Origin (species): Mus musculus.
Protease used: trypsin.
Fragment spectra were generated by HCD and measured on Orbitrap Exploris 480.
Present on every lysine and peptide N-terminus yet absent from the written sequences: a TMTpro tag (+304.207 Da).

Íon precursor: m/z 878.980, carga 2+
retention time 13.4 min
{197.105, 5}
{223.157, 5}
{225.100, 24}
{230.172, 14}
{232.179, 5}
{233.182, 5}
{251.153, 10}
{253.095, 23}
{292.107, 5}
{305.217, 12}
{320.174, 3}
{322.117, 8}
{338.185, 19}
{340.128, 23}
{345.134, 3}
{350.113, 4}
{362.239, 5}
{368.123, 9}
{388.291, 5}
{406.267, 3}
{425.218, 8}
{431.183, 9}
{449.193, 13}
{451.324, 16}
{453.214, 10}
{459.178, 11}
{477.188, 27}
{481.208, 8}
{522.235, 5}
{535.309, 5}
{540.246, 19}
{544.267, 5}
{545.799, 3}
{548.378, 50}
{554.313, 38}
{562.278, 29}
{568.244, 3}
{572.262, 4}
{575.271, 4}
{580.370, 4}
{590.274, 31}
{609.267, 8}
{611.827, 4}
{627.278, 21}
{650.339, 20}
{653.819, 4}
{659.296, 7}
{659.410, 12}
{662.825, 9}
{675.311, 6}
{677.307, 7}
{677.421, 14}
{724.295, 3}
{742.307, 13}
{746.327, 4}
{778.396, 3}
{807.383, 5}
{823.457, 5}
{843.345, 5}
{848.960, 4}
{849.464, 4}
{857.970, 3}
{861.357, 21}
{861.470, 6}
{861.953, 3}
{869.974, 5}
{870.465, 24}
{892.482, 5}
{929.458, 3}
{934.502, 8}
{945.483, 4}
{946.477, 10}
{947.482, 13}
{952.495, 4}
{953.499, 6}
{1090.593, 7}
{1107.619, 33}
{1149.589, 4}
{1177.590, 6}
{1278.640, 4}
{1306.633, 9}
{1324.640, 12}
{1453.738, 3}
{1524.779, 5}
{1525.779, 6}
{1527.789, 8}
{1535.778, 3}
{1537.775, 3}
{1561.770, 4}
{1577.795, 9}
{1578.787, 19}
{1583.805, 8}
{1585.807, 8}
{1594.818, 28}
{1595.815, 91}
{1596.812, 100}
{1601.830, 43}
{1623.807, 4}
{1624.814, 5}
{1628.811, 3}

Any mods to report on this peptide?
Modifications to report: none.

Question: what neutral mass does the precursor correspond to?
That works out to 1755.945 Da: (m/z − 1.00728) × 2.

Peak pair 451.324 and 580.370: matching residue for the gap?
Observed difference: 129.046. Matching residue: glutamate (E). Residue mass: 129.043.

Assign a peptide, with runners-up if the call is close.
1. TEDQRNEEK | 99%

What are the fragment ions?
{"y1": 451.324, "y2": 580.370, "y4": 823.457, "y6": 1107.619, "y6^2+": 554.313, "y7^2+": 611.827, "b1": 406.267, "b2": 535.309, "b3": 650.339, "b4": 778.396, "b5": 934.502, "b7": 1177.590, "b8": 1306.633, "b8^2+": 653.819, "y6-17": 1090.593, "y6-17^2+": 545.799, "a7": 1149.589, "a8": 1278.640, "p-18^2+": 869.974, "p-17^2+": 870.465, "whole tag": 305.217}

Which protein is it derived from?
Guanine nucleotide-binding protein G(s) subunit alpha isoforms short (Gnas, P63094), residues 9 to 17 (other genes whose proteins hold it: 2).

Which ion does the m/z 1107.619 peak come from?
The peak at m/z 1107.619 is assigned to y6, which represents the last 6 residues (QRNEEK), charge 1+.